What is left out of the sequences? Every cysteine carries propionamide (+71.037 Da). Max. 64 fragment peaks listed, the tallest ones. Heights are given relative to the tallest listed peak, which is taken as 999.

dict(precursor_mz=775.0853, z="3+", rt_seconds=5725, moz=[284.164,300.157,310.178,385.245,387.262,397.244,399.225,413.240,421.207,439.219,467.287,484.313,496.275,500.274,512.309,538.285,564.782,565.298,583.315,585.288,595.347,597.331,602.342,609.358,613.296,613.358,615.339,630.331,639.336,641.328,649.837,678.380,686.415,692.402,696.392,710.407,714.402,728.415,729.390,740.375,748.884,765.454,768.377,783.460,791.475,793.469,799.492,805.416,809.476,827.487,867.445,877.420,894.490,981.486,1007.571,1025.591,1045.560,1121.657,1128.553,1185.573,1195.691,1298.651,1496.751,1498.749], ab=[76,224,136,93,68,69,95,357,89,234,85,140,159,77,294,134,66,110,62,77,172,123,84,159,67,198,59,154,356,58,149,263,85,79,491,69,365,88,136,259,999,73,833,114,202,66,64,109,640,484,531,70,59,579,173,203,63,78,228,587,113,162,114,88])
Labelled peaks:
748.88: y13(2+)
768.38: y6
809.48: b8-18
1185.57: y10
981.49: y8
867.45: y7
696.39: b7-18
827.49: b8
714.40: b7
413.24: b4
639.34: y5
512.31: b5
740.38: y13-17(2+)
439.22: y3
1128.55: y9
300.16: b3
1025.59: b10
613.36: b6
1007.57: b10-18
595.35: b6-18
1298.65: y11
649.84: y11(2+)
484.31: a5
310.18: y2
538.29: y4
1496.75: y13
1195.69: b12
805.42: y14(2+)
399.23: internal-GEIV
385.25: a4
421.21: y3-18
564.78: y9(2+)
799.49: a8
641.33: y11-17(2+)
Peptide candidates:
* LGEIVTTIPTIGFNVETVEYK | 99%
Modifications: none; Molecular formula: C107H171N23O34; Calculated monoisotopic mass: 2322.2359 Da; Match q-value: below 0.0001; Observed mass: 2322.234 Da; Stretches of unproven order: L1-E3, P9-T10, Y20-K21

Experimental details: The sample derives from Homo sapiens. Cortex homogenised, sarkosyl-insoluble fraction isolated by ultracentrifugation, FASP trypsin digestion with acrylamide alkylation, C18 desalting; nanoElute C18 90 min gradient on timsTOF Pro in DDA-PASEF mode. Conditions of this sample: material: cerebral cortex; clinical group: chronic traumatic encephalopathy; extract: sarkosyl-insoluble fraction. The peptides come from proteins digested with trypsin. Source instrument: timsTOF Pro.